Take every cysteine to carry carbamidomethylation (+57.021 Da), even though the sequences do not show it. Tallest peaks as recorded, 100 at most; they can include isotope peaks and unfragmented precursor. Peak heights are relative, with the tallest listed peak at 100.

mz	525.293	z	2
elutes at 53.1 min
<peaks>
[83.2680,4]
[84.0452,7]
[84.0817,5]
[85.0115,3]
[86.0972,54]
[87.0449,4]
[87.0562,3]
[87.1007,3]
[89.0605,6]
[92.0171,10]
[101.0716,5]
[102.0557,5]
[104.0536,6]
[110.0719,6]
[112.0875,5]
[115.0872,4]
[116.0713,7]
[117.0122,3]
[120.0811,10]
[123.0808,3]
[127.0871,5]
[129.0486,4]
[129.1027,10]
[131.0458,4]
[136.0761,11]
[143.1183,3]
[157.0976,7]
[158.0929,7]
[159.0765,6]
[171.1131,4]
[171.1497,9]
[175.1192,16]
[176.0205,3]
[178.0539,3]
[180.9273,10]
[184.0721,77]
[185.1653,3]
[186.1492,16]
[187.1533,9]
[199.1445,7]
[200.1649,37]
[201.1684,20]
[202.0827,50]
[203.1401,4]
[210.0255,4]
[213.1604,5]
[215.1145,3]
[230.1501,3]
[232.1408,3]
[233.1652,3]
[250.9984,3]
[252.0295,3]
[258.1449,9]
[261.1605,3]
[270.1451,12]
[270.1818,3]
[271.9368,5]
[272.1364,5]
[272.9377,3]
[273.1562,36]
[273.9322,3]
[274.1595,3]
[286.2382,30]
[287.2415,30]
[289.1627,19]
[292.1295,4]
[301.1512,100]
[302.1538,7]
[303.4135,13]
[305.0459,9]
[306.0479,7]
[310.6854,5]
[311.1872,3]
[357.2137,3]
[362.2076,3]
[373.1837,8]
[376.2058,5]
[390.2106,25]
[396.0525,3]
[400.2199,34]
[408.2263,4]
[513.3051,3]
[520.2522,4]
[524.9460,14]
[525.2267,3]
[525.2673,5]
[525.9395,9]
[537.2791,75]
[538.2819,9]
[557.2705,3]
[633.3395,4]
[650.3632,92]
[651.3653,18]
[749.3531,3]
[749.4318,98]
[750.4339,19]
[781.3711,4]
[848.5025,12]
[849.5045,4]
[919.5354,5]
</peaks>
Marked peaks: 301.15 b3; 749.43 y7; 650.36 y6; 184.07 b2-H2O; 537.28 y5; 86.10 L/I immonium; 202.08 b2; 273.16 a3; 400.22 b4; 390.21 y4; 289.16 y3; 750.43 y7 13C; 651.37 y6 13C; 175.12 y1; 848.50 y8; 120.08 F immonium; 538.28 y5 13C; 171.15 internal-VV-CO; 373.18 y4-NH3; 302.15 b3 13C; 158.09 y1-NH3; 199.14 internal-VV; 159.08 internal-TG; 272.14 y3-NH3; 919.54 y9; 213.16 internal-VL; 112.09 R-NH3 immonium; 171.11 internal-AV; 520.25 y5-NH3; 633.34 y6-NH3; 131.05 b1; 849.50 y8 13C; 143.12 internal-AV-CO; 270.18 internal-AVV; 185.17 internal-VL-CO; 274.16 a3 13C; 233.17 internal-LF-CO; 513.31 b5; 261.16 internal-LF; 362.21 internal-LFT; 232.14 y2; 215.11 y2-NH3; 87.10 L/I immonium 13C
Rank 1: (carb)-SAVVLFTGGR (prob. 0.90)
Calculated monoisotopic mass: 1048.5665 Da
Share of listed intensity explained: 67%
Bond coverage: 9 of 9
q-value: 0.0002
Protein: sulfate adenylyltransferase (cysNC, A0A0S4KP79)
Location: 461-470
Taxon: Candidatus Nitrospira
Measured neutral mass: 1048.571 Da
Stretches of unproven order: none

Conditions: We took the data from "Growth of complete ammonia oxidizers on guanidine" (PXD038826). Source species: Candidatus Nitrospira inopinata. The proteins underwent trypsin digestion. The measurements used Q Exactive HF as the mass spectrometer and HCD for fragmentation.